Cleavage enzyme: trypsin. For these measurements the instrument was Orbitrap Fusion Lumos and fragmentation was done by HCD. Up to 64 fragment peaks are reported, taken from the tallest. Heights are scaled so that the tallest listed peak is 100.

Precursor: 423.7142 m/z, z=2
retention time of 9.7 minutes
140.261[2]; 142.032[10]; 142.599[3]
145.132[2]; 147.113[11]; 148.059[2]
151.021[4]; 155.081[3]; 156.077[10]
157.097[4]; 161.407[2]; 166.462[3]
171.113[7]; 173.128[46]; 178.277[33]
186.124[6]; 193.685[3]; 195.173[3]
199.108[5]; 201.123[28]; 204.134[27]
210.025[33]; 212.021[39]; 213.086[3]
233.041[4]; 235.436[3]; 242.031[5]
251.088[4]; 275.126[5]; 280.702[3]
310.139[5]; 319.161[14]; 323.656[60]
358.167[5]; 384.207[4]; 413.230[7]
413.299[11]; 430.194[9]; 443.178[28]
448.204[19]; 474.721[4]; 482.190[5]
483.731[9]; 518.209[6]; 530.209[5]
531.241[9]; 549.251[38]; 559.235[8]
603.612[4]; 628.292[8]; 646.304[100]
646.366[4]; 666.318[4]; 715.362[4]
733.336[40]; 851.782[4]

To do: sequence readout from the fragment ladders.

The precursor, m/z 423.7142 with charge state 2+, has neutral mass 845.414 Da.

y ions in order from the C-terminus, measured from water plus a proton (19.018):
y1 147.113: +128.095 = K
y2 204.134: +57.021 = G
y3 319.161: +115.027 = D
y4 448.204: +129.043 = E
y5 549.251: +101.047 = T
y6 646.304: +97.053 = P
y7 733.336: +87.032 = S
From the end of the y ladder to the whole peptide (MH+): 113.09 = L/I

It matches ISPTEDGK, which is 845.413 Da by calculation. These steps cannot tell L from I.

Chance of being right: 0.99
Assignments: 147.113 is y1 | 204.134 is y2 | 319.161 is y3 | 448.204 is y4 | 549.251 is y5 | 275.126 is y5^2+ | 646.304 is y6 | 323.656 is y6^2+ | 733.336 is y7 | 201.123 is b2 | 186.124 is y2-H2O | 430.194 is y4-H2O | 531.241 is y5-H2O | 628.292 is y6-H2O | 358.167 is y7-H2O^2+ | 173.128 is a2 | 171.113 is int(PT-CO) | 199.108 is int(PT) | 443.178 is int(PTED)